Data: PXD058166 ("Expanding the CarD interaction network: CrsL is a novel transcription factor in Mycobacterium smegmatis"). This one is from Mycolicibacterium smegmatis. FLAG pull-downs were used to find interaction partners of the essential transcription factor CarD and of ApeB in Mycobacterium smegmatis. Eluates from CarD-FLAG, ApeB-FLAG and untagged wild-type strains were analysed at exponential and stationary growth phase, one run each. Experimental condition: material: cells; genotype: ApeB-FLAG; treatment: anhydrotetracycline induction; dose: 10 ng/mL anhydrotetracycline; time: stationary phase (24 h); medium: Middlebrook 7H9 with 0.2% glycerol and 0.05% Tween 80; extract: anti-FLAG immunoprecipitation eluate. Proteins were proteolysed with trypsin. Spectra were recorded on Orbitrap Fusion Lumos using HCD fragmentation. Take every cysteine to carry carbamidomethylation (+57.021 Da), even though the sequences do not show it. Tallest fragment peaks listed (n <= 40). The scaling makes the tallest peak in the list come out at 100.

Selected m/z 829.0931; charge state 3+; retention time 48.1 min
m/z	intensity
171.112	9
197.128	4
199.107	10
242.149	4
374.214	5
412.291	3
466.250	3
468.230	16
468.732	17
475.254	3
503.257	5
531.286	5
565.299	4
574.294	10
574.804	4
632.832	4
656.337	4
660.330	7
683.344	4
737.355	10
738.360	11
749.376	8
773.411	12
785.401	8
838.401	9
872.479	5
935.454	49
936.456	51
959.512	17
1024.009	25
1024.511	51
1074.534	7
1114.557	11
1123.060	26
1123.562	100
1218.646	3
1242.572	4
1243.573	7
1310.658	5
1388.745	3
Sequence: GALPTPPRGWPIGSYPTYAEAQR, fairly confident
Modified residues: none | Theoretical neutral mass: 2484.2550 Da | Share of listed intensity explained: 33% | Cleavages seen: 8 of 22 | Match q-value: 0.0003 | Precursor neutral mass: 2484.257 Da
Assigned peaks:
| m/z | ion |
|---|---|
| 374.21 | y3 |
| 503.26 | y4 |
| 574.29 | y5 |
| 737.36 | y6 |
| 838.40 | y7 |
| 935.45 | y8 |
| 468.23 | y8^2 |
| 1242.57 | y11 |
| 242.15 | b3 |
| 468.73 | y8^2+i |
| 936.46 | y8+i |